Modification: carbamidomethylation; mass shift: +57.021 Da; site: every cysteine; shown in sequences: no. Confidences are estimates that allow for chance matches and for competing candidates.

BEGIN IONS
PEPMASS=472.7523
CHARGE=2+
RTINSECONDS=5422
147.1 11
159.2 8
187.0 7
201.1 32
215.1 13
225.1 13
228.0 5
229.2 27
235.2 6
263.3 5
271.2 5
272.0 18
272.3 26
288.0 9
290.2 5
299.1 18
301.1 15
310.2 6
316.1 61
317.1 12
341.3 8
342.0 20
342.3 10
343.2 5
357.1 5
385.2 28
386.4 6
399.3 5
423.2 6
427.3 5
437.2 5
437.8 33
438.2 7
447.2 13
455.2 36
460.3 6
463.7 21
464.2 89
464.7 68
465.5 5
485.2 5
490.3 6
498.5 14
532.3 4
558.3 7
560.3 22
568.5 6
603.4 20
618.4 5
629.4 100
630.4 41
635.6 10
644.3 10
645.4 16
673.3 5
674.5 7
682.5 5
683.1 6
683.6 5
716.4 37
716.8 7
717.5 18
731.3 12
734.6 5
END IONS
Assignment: WEMLLPR [0.98]
Mods: none; Chemical formula: C44H69N11O10S; Theoretical neutral mass: 943.4950 Da; Cleavages seen: 4 of 6; Protein match: Phytanoyl-CoA dioxygenase (AB1Y20_010793, A0AB34IQB7); Residues whose order the peaks leave open: W1-E2, P6-R7
What each peak is:
272.3,y2
385.2,y3
498.5,y4
629.4,y5
316.1,b2
447.2,b3
560.3,b4
673.3,b5
288.0,a2
532.3,a4
464.2,precursor-H2O++
464.7,precursor-NH3++
386.4,y3 iso1
630.4,y5 iso1

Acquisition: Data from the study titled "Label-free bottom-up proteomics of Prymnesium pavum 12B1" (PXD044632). The analysed material came from Prymnesium parvum. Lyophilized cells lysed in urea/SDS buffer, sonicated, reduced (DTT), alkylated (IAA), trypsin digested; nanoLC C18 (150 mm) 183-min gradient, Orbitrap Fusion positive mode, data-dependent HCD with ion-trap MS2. Sample conditions: strain: 12B1; material: lyophilized cell pellet; extract: tryptic peptides (urea/SDS lysate). Proteins were subjected to digestion with trypsin. Peptides were fragmented with CID and the spectra were recorded on Orbitrap Fusion. The fragment scans are low resolution (about ±0.5 m/z).